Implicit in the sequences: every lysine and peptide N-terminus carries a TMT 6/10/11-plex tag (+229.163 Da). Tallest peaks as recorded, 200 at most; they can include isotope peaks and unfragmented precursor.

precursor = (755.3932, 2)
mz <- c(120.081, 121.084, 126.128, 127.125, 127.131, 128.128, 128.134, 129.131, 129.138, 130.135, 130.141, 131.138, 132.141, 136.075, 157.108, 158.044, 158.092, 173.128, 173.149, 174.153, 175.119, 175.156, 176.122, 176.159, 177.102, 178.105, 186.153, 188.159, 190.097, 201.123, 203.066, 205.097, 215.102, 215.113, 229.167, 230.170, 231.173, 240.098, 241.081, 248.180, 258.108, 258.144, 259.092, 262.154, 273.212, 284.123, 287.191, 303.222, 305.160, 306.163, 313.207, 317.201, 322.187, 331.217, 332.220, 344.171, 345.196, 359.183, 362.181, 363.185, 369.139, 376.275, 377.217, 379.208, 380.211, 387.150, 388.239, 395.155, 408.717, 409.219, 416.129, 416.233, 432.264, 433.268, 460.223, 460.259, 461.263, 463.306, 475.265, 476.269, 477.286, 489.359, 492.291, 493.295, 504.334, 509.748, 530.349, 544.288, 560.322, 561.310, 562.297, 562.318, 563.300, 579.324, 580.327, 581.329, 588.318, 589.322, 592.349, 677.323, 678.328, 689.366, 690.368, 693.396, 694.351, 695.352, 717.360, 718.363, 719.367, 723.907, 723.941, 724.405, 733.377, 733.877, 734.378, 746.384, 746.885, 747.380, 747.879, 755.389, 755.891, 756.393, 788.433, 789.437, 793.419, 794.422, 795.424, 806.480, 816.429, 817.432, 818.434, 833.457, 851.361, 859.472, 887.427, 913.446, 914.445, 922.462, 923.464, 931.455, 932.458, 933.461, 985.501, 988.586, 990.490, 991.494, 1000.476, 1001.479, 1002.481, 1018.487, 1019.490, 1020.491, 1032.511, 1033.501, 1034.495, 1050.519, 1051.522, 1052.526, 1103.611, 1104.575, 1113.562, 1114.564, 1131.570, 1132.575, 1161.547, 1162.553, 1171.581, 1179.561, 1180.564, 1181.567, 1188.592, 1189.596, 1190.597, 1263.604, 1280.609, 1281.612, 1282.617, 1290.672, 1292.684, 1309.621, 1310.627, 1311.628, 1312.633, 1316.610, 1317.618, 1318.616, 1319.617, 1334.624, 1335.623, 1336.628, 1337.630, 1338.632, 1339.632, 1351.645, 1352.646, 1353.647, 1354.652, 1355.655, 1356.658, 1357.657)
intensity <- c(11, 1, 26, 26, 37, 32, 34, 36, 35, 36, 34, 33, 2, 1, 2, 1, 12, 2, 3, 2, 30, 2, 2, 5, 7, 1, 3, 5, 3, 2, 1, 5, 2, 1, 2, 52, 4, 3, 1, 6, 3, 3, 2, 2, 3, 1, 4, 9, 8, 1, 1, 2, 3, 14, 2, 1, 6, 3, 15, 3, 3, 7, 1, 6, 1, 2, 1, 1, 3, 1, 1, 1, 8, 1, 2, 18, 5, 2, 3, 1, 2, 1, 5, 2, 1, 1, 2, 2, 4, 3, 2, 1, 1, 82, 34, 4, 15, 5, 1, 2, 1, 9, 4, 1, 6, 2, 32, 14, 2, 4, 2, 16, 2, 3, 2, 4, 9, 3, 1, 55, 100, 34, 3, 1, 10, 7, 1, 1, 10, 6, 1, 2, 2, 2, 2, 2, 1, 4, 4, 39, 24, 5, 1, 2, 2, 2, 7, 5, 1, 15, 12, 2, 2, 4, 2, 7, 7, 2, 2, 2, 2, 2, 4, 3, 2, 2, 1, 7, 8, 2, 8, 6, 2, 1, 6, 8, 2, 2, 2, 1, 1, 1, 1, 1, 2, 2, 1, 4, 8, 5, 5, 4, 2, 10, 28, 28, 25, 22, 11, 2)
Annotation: F immonium 120.081 | F immonium 13C 121.084 | tag reporter 126.128 | tag reporter 127.125 | tag reporter 127.131 | tag reporter 128.128 | tag reporter 128.134 | tag reporter 129.131 | tag reporter 129.138 | tag reporter 130.135 | tag reporter 130.141 | tag reporter 131.138 | tag reporter 13C 132.141 | y_1-H2O 157.108 | y_1-NH3 158.092 | internal SL-CO 173.128 | y_1 175.119 | y_1 13C 176.122 | internal GF-CO 177.102 | internal GF-CO 13C 178.105 | internal SL 201.123 | internal DS 203.066 | internal GF 205.097 | internal VD 215.102 | whole tag 230.170 | whole tag 13C 231.173 | internal EQ-H2O 240.098 | internal EQ 258.108 | internal SLG 258.144 | a_1 303.222 | y_2-NH3 305.160 | y_2-NH3 13C 306.163 | y_2 322.187 | b_1 331.217 | b_1 13C 332.220 | y_3-NH3 362.181 | y_3-NH3 13C 363.185 | internal EQE-H2O 369.139 | y_3 379.208 | y_3 13C 380.211 | internal EQE 387.150 | a_2 432.264 | a_2 13C 433.268 | b_2 460.259 | b_2 13C 461.263 | y_4-NH3 475.265 | y_4-NH3 13C 476.269 | y_4 492.291 | y_4 13C 493.295 | a_3 560.322 | y_5-H2O 561.310 | y_5-NH3 562.297 | y_5-H2O 13C 562.318 | y_5-NH3 13C 563.300 | y_5 579.324 | y_5 13C 580.327 | y_5 13C2 581.329 | b_3 588.318 | b_3 13C 589.322 | y_6-NH3 677.323 | y_6-NH3 13C 678.328 | a_4 689.366 | a_4 13C 690.368 | y_6 694.351 | y_6 13C 695.352 | b_4 717.360 | b_4 13C 718.363 | b_4 13C2 719.367 | p-H2O^2+ 746.384 | p^2+ 755.389 | p^2+ 13C 755.891 | p^2+ 13C2 756.393 | a_5 788.433 | a_5 13C 789.437 | y_7 793.419 | y_7 13C 794.422 | y_7 13C2 795.424 | b_5 816.429 | b_5 13C 817.432 | b_5 13C2 818.434 | b_6-H2O 913.446 | b_6-H2O 13C 914.445 | y_8 922.462 | y_8 13C 923.464 | b_6 931.455 | b_6 13C 932.458 | b_6 13C2 933.461 | a_7 990.490 | a_7 13C 991.494 | b_7-H2O 1000.476 | b_7-H2O 13C 1001.479 | b_7-H2O 13C2 1002.481 | b_7 1018.487 | b_7 13C 1019.490 | b_7 13C2 1020.491 | y_9-H2O 1032.511 | y_9-NH3 1033.501 | y_9-NH3 13C 1034.495 | y_9 1050.519 | y_9 13C 1051.522 | y_9 13C2 1052.526 | b_8-H2O 1113.562 | b_8-H2O 13C 1114.564 | b_8 1131.570 | b_8 13C 1132.575 | y_10-H2O 1161.547 | y_10-H2O 13C 1162.553 | y_10 1179.561 | y_10 13C 1180.564 | y_10 13C2 1181.567 | b_9 1188.592 | b_9 13C 1189.596 | b_9 13C2 1190.597
Call: TEQEVDSLGFR
Est. probability: 0.99
Mods: only the fixed ones
Chemical formula: C62[13C]4H105N16[15N]O23
Precursor error: +3.0 ppm
Matched intensity: 79%
Taxon: Drosophila melanogaster
Residues whose order the peaks leave open: none

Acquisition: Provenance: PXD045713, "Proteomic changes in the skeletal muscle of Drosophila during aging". The sample analysed here came from Drosophila melanogaster. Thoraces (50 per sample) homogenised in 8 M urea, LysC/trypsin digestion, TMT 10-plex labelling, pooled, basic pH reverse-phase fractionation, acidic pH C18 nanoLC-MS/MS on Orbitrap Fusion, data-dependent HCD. Experimental condition: run type: fraction series; strain: w1118; material: thorax (skeletal muscle), male; mixed conditions: age 1 week and 8 weeks; fraction: 1. The digest was prepared with trypsin. MS/MS on Orbitrap Fusion, fragmentation by HCD.